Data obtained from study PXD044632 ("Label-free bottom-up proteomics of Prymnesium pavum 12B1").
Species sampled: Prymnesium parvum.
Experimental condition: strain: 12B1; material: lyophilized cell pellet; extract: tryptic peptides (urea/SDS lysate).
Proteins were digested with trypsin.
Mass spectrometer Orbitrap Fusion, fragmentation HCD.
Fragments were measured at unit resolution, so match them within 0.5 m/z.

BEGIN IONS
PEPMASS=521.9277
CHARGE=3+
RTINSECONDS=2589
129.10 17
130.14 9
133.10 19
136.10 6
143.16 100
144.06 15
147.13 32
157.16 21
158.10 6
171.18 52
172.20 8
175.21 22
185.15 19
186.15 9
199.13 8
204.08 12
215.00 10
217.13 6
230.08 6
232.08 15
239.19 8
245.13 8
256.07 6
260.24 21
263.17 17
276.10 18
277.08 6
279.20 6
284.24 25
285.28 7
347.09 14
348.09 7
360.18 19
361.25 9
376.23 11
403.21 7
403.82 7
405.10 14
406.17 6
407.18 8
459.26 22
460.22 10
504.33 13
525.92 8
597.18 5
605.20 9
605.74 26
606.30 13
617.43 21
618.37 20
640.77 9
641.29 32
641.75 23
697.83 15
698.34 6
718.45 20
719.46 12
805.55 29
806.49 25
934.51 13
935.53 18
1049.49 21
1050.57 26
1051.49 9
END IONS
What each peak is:
a2	143.16
b2	171.18
y12^2+	641.29
y8	805.55
y11^2+	605.74
b3	284.24
y4	459.26
y1	175.21
y6	617.43
y1-18	157.16
y10	1049.49
y7	718.45
y3	360.18
y13^2+	697.83
y9	934.51
y7 isotope	719.46
y8^2+	403.21
Best match: GLLAC(+57.02)DESTGTVGKR
Confidence: confident
Monoisotopic mass: 1562.7723 Da
Error: -7.0 ppm
Bond coverage: 11 of 14
From protein: Fructose-bisphosphate aldolase (AB1Y20_009812, A0AB34K5M0)
Location: 60-74
Taxon: Prymnesium parvum
Observed mass: 1562.761 Da